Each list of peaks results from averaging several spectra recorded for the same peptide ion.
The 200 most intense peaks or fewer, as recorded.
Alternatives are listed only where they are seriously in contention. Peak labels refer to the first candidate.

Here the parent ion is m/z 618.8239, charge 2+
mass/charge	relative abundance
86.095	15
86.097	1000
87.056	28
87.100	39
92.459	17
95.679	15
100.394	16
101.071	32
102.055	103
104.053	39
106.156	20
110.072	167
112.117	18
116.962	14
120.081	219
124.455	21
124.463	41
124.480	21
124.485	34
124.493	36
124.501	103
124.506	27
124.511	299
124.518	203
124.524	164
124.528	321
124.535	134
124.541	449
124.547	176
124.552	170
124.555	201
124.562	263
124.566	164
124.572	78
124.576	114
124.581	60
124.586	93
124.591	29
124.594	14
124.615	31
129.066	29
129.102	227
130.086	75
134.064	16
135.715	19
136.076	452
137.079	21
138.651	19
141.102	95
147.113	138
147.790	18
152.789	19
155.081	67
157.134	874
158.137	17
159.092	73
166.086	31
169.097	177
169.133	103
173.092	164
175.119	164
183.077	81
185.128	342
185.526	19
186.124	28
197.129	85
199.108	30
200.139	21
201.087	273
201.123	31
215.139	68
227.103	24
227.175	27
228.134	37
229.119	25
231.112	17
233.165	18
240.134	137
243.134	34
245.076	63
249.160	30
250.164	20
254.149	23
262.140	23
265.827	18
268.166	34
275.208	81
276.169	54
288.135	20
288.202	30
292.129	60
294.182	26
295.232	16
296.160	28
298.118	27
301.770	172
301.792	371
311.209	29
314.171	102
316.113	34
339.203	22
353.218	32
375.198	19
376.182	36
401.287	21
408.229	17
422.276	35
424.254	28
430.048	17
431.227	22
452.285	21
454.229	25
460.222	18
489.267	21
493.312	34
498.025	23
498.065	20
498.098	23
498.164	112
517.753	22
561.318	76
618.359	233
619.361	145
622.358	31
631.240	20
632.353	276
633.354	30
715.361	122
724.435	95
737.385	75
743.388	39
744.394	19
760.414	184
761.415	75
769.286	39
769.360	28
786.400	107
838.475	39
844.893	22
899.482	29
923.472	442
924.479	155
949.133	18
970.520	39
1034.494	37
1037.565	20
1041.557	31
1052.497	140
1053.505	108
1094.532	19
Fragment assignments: y(1) (175.119), y(2) (288.202), y(3) (401.287), y(4) (561.318), y(5) (632.353), y(6) (760.414), y(7) (923.472), b(2) (201.087), b(3) (314.171), y(6)-NH3 (743.388), b(2)-H2O (183.077), b(3)-H2O (296.160), a(1) (102.055), a(2) (173.092), L/I immonium (86.097), Q immonium (101.071), Y immonium (136.076), L/I immonium iso1 (87.100), Y immonium iso1 (137.079), y(5) iso1 (633.354), y(6)-NH3 iso1 (744.394), y(6) iso1 (761.415), y(7) iso1 (924.479)
Proposed sequence: EAIYQAC[Carbamidomethyl]LLR 0.99
Modified residues: carbamidomethylation on C7
Elemental formula: C54H89N15O16S
Cleavages seen: 8 of 9
From protein: Multidrug resistance protein MdtB (mdtB, P76398)
Residues: 955-964
Protein's organism: Escherichia coli
Stretches of unproven order: E1-A2

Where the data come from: Taxon: Escherichia coli. Tandem mass spectra were obtained by HCD.